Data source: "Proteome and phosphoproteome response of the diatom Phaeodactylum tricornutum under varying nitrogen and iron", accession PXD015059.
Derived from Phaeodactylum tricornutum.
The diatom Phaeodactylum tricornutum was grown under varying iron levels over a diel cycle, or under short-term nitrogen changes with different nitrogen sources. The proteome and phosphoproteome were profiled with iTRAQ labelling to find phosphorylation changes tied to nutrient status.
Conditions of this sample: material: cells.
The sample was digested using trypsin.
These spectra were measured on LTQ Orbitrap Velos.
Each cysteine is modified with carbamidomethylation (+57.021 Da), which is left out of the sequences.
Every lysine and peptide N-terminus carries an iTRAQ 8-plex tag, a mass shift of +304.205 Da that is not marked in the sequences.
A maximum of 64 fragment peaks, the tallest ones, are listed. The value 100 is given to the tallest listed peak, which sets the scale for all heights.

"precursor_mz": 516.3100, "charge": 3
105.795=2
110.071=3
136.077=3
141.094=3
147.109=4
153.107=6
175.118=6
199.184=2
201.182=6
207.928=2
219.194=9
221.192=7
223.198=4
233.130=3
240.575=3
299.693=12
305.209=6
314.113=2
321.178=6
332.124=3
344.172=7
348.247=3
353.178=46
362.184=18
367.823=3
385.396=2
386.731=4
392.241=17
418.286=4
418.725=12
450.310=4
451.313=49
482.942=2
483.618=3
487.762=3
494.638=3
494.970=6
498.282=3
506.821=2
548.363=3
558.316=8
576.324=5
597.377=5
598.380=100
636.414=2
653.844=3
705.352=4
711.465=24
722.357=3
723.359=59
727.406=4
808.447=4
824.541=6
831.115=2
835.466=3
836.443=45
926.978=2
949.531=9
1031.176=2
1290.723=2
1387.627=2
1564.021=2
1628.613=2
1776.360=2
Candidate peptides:
- SPSM(+15.99)ILFK - 99%
Modifications: oxidation on M4
Monoisotopic mass: 1545.9050 Da
Backbone bonds with an ion: 6 of 7
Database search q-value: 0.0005
From protein: Thioredoxin domain-containing protein (PTTT1_LOCUS3362, A0A8J9WZQ0)
Position in protein: 108-115
Organism: Phaeodactylum tricornutum
Precursor neutral mass: 1545.908 Da
Stretches of unproven order: P2-S3
Ion assignments: 451.313 = y1 | 598.380 = y2 | 299.693 = y2^2+ | 711.465 = y3 | 824.541 = y4 | 392.241 = b1 | 576.324 = b3 | 723.359 = b4 | 836.443 = b5 | 949.531 = b6 | 558.316 = b3-H2O | 705.352 = b4-H2O | 808.447 = a5 | 494.970 = parent-CH4SO^3+ | 314.113 = internal-PSM(+15.99)-H2O | 332.124 = internal-PSM(+15.99) | 305.209 = cleaved tag